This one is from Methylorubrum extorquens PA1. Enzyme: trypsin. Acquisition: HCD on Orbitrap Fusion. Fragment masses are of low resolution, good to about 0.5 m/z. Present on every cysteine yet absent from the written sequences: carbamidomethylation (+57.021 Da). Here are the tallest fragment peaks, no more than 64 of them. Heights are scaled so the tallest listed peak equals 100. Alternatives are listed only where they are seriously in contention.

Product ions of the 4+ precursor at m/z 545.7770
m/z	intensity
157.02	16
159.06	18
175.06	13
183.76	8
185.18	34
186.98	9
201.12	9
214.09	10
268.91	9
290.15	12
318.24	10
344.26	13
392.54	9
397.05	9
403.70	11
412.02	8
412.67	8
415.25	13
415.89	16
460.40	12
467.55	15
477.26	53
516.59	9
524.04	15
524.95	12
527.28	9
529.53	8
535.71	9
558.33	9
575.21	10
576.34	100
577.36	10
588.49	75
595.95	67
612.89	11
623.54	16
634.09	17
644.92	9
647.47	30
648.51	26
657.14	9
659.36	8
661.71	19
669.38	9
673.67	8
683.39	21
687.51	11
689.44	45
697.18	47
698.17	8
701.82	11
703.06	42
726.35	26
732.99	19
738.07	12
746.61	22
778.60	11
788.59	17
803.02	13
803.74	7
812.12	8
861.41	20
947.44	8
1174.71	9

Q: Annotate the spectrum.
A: 175.06 [y1+] | 477.26 [y4+] | 576.34 [y5+] | 689.44 [y6+] | 788.59 [y7+] | 318.24 [b2+] | 595.95 [b10++] | 661.71 [b11++] | 697.18 [b12++] | 746.61 [b13++] | 803.02 [b14++] | 558.33 [y5-H2O+] | 290.15 [a2+] | 669.38 [y13-H2O++ or b18+++] | 159.06 [W immonium] | 577.36 [y5+ 13C]

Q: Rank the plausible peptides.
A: MWKNQHPPGNMAVLVNSTR
How sure: secure, 99%

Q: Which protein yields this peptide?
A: Alcohol dehydrogenase (adhA, Q49134), residues 396 to 414.

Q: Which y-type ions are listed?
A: y1, y4, y5, y6 and y7.

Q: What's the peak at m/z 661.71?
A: m/z: 661.71 | Ion: b11++ | Description: the first 11 residues (MWKNQHPPGNM), charge 2+